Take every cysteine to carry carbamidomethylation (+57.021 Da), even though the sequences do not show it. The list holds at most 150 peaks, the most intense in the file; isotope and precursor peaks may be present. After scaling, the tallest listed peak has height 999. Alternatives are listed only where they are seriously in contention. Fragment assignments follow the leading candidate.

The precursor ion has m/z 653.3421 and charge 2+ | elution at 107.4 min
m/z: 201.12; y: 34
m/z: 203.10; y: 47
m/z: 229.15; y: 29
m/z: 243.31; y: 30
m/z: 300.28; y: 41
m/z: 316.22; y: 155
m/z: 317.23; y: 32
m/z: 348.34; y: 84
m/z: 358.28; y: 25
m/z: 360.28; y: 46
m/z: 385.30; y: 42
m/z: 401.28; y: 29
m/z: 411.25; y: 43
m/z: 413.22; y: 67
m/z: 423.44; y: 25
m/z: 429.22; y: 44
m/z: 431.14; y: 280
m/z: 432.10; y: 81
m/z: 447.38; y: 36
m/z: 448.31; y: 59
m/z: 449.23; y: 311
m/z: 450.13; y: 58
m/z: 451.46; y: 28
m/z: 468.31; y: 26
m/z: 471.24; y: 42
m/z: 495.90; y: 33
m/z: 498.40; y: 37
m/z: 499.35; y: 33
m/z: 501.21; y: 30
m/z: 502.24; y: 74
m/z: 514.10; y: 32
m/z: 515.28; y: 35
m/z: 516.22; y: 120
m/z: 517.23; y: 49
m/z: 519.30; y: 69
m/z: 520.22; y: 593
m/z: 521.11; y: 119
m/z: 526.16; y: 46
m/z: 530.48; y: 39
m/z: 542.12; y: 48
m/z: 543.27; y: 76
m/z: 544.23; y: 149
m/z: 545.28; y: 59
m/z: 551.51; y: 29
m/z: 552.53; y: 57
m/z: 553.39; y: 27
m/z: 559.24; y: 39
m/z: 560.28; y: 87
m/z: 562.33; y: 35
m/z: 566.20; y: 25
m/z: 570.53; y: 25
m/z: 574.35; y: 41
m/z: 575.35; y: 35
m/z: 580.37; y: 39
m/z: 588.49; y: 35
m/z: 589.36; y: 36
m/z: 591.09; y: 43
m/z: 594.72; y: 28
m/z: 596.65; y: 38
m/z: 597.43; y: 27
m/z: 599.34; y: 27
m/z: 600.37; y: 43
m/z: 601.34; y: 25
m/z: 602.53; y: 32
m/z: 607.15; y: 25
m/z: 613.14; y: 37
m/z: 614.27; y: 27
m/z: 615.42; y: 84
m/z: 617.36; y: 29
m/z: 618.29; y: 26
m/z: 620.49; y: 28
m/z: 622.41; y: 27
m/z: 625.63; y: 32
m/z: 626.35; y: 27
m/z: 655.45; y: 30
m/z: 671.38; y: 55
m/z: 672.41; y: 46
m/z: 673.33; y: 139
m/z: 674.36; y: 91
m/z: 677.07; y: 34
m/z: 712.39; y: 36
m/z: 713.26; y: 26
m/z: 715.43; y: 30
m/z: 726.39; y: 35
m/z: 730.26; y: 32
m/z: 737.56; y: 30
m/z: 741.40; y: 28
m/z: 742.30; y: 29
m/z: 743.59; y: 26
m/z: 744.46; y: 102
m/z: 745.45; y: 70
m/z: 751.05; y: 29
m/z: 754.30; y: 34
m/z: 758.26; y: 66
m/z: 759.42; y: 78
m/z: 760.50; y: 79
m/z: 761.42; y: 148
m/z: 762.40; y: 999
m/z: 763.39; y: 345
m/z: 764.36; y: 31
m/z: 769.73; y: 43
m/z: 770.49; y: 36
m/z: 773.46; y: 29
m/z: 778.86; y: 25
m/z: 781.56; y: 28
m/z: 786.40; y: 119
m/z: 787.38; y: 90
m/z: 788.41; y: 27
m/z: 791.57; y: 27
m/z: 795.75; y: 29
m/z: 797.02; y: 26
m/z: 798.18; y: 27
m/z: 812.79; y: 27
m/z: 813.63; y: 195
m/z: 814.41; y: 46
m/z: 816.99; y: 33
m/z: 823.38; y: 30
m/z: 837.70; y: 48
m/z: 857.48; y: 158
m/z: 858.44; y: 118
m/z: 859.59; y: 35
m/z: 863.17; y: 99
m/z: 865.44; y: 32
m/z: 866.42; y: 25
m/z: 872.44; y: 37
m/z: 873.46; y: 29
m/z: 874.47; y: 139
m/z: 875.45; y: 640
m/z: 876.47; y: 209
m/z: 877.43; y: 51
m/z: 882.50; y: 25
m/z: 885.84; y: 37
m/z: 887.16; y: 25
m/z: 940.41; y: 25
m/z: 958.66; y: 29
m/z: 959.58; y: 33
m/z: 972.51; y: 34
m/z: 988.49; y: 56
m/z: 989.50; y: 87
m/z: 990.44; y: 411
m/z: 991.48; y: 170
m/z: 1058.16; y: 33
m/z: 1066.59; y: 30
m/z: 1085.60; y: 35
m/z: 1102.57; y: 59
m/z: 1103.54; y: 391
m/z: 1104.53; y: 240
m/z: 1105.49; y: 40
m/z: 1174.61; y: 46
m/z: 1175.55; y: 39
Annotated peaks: 203.10 (b2) | 316.22 (b3) | 348.34 (y2) | 413.22 (b4-18) | 431.14 (b4) | 432.10 (b4 13C) | 449.23 (y3) | 450.13 (y3 13C) | 502.24 (y4-18) | 516.22 (a5) | 520.22 (y4) | 521.11 (y4 13C) | 544.23 (b5) | 545.28 (b5 13C) | 615.42 (y5-18) | 673.33 (b6) | 744.46 (y6-18) | 762.40 (y6) | 763.39 (y6 13C) | 786.40 (b7) | 857.48 (b8 or y7-18) | 875.45 (y7) | 876.47 (y7 13C) | 972.51 (y8-18) | 990.44 (y8) | 991.48 (y8 13C) | 1085.60 (y9-18) | 1103.54 (y9) | 1104.53 (y9 13C) | 1174.61 (y10) | 1175.55 (y10 13C)
Match: MALDIEIATYR(+10)
Match probability: 99%
Mods: a heavy SILAC label on R11
Chemical formula: C51[13C]6H94N10[15N]4O18S
Precursor error: +1.7 ppm
Intensity explained: 56%
Bond coverage: 9 of 10
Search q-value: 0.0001

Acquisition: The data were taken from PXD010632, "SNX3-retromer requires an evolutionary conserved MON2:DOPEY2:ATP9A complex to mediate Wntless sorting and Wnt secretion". The sample analysed here came from Homo sapiens. Sample conditions: strain: RPE-1; material: cell lysate; extract: GFP nanotrap immunoprecipitation; silac channels: GFP (light), GFP-SNX3 (medium), GFP-SNX12 (heavy). Cleaved with trypsin. Instrument and fragmentation method: LTQ Orbitrap Velos, CID. MS2 resolution: low (0.5 m/z tolerance).